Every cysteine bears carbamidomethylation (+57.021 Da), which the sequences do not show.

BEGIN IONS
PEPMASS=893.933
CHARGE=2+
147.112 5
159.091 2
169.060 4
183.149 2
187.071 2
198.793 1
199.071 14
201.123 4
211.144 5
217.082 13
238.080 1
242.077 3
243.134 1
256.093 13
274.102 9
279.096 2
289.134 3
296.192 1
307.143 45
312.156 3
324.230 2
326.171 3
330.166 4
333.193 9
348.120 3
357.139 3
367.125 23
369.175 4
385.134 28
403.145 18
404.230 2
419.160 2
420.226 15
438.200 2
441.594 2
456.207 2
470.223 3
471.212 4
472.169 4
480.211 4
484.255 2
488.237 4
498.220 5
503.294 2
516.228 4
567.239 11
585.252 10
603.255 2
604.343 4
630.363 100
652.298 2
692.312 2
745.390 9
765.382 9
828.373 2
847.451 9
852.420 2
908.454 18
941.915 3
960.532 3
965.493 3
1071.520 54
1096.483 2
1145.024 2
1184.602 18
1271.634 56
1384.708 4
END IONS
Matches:
1. EGSEISIYYDPLICK (99%)
Explained intensity: 79%
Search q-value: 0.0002
Source protein: Propionyl-CoA carboxylase alpha chain, mitochondrial (pcca-1, Q19842)
Residues: 423-437
Taxon: Caenorhabditis elegans
Residues whose order the peaks leave open: E1-G2, P11-L12
Labelled peaks: 147.112 = y1+; 307.143 = y2+; 420.226 = y3+; 630.363 = y5+; 745.390 = y6+; 908.454 = y7+; 1071.520 = y8+; 1184.602 = y9+; 1271.634 = y10+; 1384.708 = y11+; 187.071 = b2+; 274.102 = b3+; 403.145 = b4+; 516.228 = b5+; 603.255 = b6+; 289.134 = y2-H2O+; 169.060 = b2-H2O+; 256.093 = b3-H2O+; 385.134 = b4-H2O+; 498.220 = b5-H2O+; 585.252 = b6-H2O+; 488.237 = a5+; 183.149 = int(PL-CO); 199.071 = int(SE-H2O); 201.123 = int(IS); 211.144 = int(PL); 217.082 = int(SE); 243.134 = int(EI); 279.096 = int(YD); 312.156 = int(SEI-H2O); 324.230 = int(PLI); 326.171 = int(DPL); 330.166 = int(SEI); 484.255 = int(PLIC)

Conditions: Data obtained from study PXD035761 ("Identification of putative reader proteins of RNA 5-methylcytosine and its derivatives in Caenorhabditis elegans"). The analysed material came from Caenorhabditis elegans. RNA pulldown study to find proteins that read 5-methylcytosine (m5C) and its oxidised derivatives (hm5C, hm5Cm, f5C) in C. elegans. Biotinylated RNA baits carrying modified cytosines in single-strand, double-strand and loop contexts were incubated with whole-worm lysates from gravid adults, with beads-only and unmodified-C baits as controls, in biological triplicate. Sample conditions: material: whole worm lysate, RNA bait pulldown; time: gravid adult; medium: NGM plates with E. coli HB101. Cleaved with trypsin. Note that the instrument was Q Exactive. Fragments with a clear isotope pattern were recalculated as singly charged ions.